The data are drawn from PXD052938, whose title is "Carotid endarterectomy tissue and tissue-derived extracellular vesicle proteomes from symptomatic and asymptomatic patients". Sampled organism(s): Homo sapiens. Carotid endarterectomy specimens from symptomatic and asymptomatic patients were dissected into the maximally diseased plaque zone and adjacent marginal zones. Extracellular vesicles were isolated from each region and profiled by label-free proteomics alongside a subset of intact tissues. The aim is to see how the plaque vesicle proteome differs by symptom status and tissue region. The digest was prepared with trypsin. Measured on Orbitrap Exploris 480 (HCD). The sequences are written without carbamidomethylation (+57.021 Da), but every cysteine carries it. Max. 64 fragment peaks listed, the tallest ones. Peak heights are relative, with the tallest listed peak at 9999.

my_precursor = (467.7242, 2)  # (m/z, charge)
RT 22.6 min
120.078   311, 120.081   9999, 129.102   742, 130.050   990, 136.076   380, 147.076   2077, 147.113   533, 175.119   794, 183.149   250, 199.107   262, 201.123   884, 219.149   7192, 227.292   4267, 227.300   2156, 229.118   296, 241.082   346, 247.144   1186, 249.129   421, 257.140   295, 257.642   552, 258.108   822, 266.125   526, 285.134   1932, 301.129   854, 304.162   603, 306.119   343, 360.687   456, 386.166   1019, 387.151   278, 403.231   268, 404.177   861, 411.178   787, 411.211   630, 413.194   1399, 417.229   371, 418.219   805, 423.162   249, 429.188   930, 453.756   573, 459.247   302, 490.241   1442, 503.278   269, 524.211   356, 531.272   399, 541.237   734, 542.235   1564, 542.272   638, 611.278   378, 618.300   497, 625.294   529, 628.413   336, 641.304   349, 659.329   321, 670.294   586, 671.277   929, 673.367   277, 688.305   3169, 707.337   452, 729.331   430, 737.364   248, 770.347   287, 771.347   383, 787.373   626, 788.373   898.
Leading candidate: FVFHQEQ
Probability: 99%
Mods: none
Formula: C44H59N11O12
Calculated monoisotopic mass: 933.4345 Da
Error: -0.7 ppm
Order not fixed by the main ion series: none
Marked peaks:
120.081	imm. F
219.149	a2
688.305	y5
147.076	y1
285.134	internal FH
542.235	internal FHQE
413.194	internal FHQ
247.144	b2
386.166	y3-H2O
130.050	y1-NH3
671.277	y5-NH3
788.373	b6
404.177	y3
258.108	y2-H2O
541.237	y4
787.373	y6
670.294	y5-H2O
266.125	internal HQ
531.272	b4
771.347	b6-NH3
524.211	y4-NH3
659.329	b5
257.140	internal FH-CO
387.151	y3-NH3
503.278	a4